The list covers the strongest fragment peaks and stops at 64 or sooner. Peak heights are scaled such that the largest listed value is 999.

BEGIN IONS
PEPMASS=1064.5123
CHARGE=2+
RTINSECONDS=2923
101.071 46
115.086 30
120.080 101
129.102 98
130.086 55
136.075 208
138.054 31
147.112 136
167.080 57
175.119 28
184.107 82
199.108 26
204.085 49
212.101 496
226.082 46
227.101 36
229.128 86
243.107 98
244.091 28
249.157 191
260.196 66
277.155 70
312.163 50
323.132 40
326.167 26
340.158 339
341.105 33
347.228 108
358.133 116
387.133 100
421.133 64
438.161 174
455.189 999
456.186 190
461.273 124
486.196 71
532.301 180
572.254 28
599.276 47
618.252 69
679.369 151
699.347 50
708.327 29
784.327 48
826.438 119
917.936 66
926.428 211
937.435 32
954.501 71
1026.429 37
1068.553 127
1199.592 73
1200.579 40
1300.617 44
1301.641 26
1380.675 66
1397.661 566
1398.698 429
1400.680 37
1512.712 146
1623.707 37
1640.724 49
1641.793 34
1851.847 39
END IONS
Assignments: [(101.071, "imm(Q)"), (120.080, "imm(F)"), (129.102, "y1-H2O"), (130.086, "y1-NH3"), (136.075, "imm(Y)"), (147.112, "y1"), (184.107, "PN-CO internal"), (199.108, "PT internal"), (212.101, "PN internal"), (243.107, "NQ internal"), (244.091, "QD internal"), (249.157, "a2"), (260.196, "y2"), (277.155, "b2"), (340.158, "PNQ internal"), (347.228, "y3"), (358.133, "NQD internal"), (455.189, "PNQD internal"), (461.273, "y4"), (532.301, "y5"), (599.276, "b5-NH3"), (679.369, "y6"), (699.347, "y12++"), (826.438, "y7"), (917.936, "y16-NH3++"), (926.428, "y16++"), (954.501, "y8"), (1068.553, "y9"), (1199.592, "y10"), (1300.617, "y11"), (1380.675, "y12-NH3"), (1397.661, "y12"), (1512.712, "y13"), (1851.847, "y16")]
Putative peptide: LYPNQDPTMNQFFANSLK (0.99)
Intensity explained: 73% | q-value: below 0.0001 | Precursor neutral mass: 2127.010 Da | Order taken from the database: L1-Y2, P3-Q5

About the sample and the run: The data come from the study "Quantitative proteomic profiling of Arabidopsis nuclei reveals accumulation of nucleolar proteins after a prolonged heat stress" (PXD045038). The sample under study is from Arabidopsis thaliana. The sample: strain: Col-0; material: seedling nuclei; time: 15-day-old seedlings; medium: MS medium with 1% sucrose; extract: nuclear protein extract. Digestion enzyme: trypsin. The peptides were measured on Q Exactive Plus.